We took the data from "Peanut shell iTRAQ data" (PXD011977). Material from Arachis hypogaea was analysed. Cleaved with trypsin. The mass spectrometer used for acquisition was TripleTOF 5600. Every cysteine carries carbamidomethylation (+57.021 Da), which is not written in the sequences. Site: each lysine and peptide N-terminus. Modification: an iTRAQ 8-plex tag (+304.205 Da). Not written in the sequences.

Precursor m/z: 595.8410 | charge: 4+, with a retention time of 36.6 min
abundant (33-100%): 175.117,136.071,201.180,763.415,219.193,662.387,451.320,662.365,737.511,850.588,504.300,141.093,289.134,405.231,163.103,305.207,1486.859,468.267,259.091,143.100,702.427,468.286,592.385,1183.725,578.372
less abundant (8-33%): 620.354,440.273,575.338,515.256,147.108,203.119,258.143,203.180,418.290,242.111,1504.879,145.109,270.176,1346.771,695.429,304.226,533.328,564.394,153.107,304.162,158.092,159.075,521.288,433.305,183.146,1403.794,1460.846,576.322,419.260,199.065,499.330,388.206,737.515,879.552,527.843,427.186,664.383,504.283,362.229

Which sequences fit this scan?
  KIFGEYGTITSAVVMR, probability 0.99

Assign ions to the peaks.
y1: 175.117
y3: 405.231
y3 2+: 203.119
y4: 504.300
y5: 575.338
y6: 662.365
y7: 763.415
b1: 737.511
b2: 850.588
b3 2+: 499.330
b4 2+: 527.843
b5: 1183.725
b6: 1346.771
b7: 1403.794
b8: 1504.879
y1-NH3: 158.092
y2-NH3: 289.134
y3-NH3: 388.206
b8-H2O: 1486.859
internal-SAV: 258.143

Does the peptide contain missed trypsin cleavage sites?
Yes; the enzyme missed 1, after K1.

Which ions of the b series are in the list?
b1, b2, b3, b4, b5, b6, b7 and b8.

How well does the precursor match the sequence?
Error -4.1 ppm vs. calculated m/z 595.8434.